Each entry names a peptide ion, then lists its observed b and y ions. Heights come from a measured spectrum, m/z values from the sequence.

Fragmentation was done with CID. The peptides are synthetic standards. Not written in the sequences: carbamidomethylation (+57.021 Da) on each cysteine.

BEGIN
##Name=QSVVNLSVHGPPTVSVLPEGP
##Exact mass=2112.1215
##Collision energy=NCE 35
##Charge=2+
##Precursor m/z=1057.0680
#ProductMz	Rel. Int.	Annotation
399.19	829	y4+
512.27	200	y5+
641.36	20	b6+
698.37	140	y7+
793.43	20	y16++
797.44	30	y8+
801.44	30	b16++
827.46	20	b8+
850.45	70	y17++
857.98	140	b17++
898.49	20	y9+
899.99	20	y18++
906.50	50	b18++
949.52	20	y19++
964.52	80	b9+
971.03	250	b19++
993.04	20	y20++
995.54	20	y10+
999.54	320	b20++
1021.54	50	b10+
1092.59	60	y11+
1118.60	10	b11+
1149.61	70	y12+
1286.67	100	y13+
1316.70	20	b13+
1385.74	30	y14+
1415.76	360	b14+
1472.77	90	y15+
1502.80	40	b15+
1585.86	90	y16+
1601.86	190	b16+
1699.90	190	y17+
1714.95	999	b17+
END

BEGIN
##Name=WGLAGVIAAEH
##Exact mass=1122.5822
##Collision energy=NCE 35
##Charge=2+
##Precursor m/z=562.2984
#ProductMz	Rel. Int.	Annotation
244.11	240	b2+
285.12	30	y2+
356.16	140	y3+
357.19	300	b3+
384.21	30	y8++
427.19	260	y4+
428.23	300	b4+
440.75	40	y9++
469.26	30	y10++
485.25	90	b5+
540.28	999	y5+
584.32	250	b6+
639.35	150	y6+
696.37	859	y7+
697.40	410	b7+
767.40	679	y8+
768.44	340	b8+
839.48	20	b9+
880.49	200	y9+
937.51	110	y10+
968.52	30	b10+
END

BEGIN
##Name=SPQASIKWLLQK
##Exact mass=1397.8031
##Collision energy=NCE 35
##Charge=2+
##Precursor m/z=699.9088
#ProductMz	Rel. Int.	Annotation
275.17	120	y2+
313.15	90	b3+
384.19	250	b4+
388.26	230	y3+
408.26	50	y6++
471.22	170	b5+
501.34	250	y4+
506.28	40	b9++
508.32	100	y8++
543.84	170	y9++
562.83	110	b10++
584.30	150	b6+
607.87	729	y10++
626.86	210	b11++
656.39	999	y11++
687.42	799	y5+
712.40	90	b7+
815.51	549	y6+
898.48	250	b8+
928.60	460	y7+
1011.56	480	b9+
1015.63	599	y8+
1086.67	649	y9+
1124.65	549	b10+
1214.73	150	y10+
1252.70	320	b11+
END

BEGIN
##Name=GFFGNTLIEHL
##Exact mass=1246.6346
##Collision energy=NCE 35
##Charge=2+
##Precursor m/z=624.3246
#ProductMz	Rel. Int.	Annotation
205.10	60	b2+
269.16	70	y2+
352.17	60	b3+
398.20	150	y3+
409.19	50	b4+
420.23	30	y7++
511.29	420	y4+
522.28	999	y9++
523.23	80	b5+
558.78	270	b10++
595.81	410	y10++
624.37	20	y5+
725.42	120	y6+
737.36	120	b7+
839.46	130	y7+
850.45	30	b8+
896.48	380	y8+
979.49	50	b9+
1043.55	240	y9+
1116.55	20	b10+
END

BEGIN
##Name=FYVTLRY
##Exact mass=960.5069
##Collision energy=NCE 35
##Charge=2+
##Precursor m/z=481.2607
#ProductMz	Rel. Int.	Annotation
182.08	70	y1+
311.14	569	b2+
338.18	50	y2+
390.72	90	b6++
410.21	180	b3+
451.27	90	y3+
511.26	30	b4+
552.31	420	y4+
624.34	10	b5+
651.38	999	y5+
780.44	140	b6+
814.45	30	y6+
END

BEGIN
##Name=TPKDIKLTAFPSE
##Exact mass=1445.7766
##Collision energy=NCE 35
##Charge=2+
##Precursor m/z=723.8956
#ProductMz	Rel. Int.	Annotation
235.09	40	y2+
327.20	30	b3+
332.15	589	y3+
398.75	20	b7++
442.23	50	b4+
449.27	10	b8++
479.21	180	y4+
484.79	30	b9++
503.28	10	y9++
550.25	40	y5+
555.31	90	b5+
558.33	70	b10++
560.80	10	y10++
606.85	120	b11++
624.85	709	y11++
650.37	210	b12++
651.30	130	y6+
673.37	160	y12++
683.41	140	b6+
764.38	40	y7+
796.49	100	b7+
892.48	110	y8+
897.54	130	b8+
968.58	230	b9+
1005.56	120	y9+
1115.65	999	b10+
1120.59	120	y10+
1248.68	40	y11+
END

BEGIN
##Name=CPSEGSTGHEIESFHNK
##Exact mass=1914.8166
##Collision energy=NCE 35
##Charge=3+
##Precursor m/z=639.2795
#ProductMz	Rel. Int.	Annotation
258.09	143	b2+
261.16	143	y2+
345.12	71	b3+
381.18	71	y6++
398.21	190	y3+
437.72	71	y7++
457.18	285	b9++
474.17	119	b4+
502.25	71	y8++
521.70	523	b10++
531.19	119	b5+
545.28	214	y4+
570.78	143	y9++
578.24	190	b11++
599.29	238	y10++
618.22	214	b6+
632.32	357	y5+
649.81	71	y11++
686.28	404	b13++
693.33	143	y12++
719.27	71	b7+
721.84	690	y13++
759.81	48	b14++
761.36	428	y6+
776.29	95	b8+
786.36	333	y14++
828.34	190	b15++
829.87	999	y15++
874.44	428	y7+
878.40	262	y16++
885.36	214	b16++
913.35	24	b9+
1003.48	238	y8+
END

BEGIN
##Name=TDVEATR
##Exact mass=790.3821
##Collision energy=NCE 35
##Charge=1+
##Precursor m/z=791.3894
#ProductMz	Rel. Int.	Annotation
347.20	120	y3+
476.25	10	y4+
575.31	999	y5+
617.28	10	b6+
END

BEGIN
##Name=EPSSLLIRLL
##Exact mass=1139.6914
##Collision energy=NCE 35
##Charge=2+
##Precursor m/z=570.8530
#ProductMz	Rel. Int.	Annotation
227.10	10	b2+
245.19	120	y2+
370.77	10	y6++
401.17	999	b4+
414.29	10	y7++
448.76	40	b8++
457.81	80	y8++
505.31	110	b9++
506.33	30	y9++
514.25	869	b5+
627.33	779	b6+
740.54	150	y6+
827.57	60	y7+
896.52	40	b8+
914.60	20	y8+
1009.60	10	b9+
END

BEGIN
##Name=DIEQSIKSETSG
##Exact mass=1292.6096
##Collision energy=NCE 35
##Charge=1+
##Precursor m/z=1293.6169
#ProductMz	Rel. Int.	Annotation
486.22	70	b4+
573.25	230	b5+
608.29	609	y6+
686.34	240	b6+
721.37	200	y7+
808.40	250	y8+
814.43	50	b7+
901.46	559	b8+
936.46	180	y9+
1030.51	999	b9+
1065.51	210	y10+
1131.55	470	b10+
1178.59	549	y11+
1218.58	340	b11+
END

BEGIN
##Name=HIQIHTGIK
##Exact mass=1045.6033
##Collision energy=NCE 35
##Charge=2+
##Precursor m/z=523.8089
#ProductMz	Rel. Int.	Annotation
251.15	346	b2+
278.17	13	y5++
317.22	40	y3+
365.70	53	b6++
379.21	40	b3+
394.21	120	b7++
398.74	40	y7++
418.27	67	y4+
450.76	213	b8++
455.28	173	y8++
492.29	400	b4+
555.32	107	y5+
629.35	93	b5+
668.41	386	y6+
730.40	53	b6+
787.42	67	b7+
796.47	999	y7+
900.51	186	b8+
909.55	173	y8+
END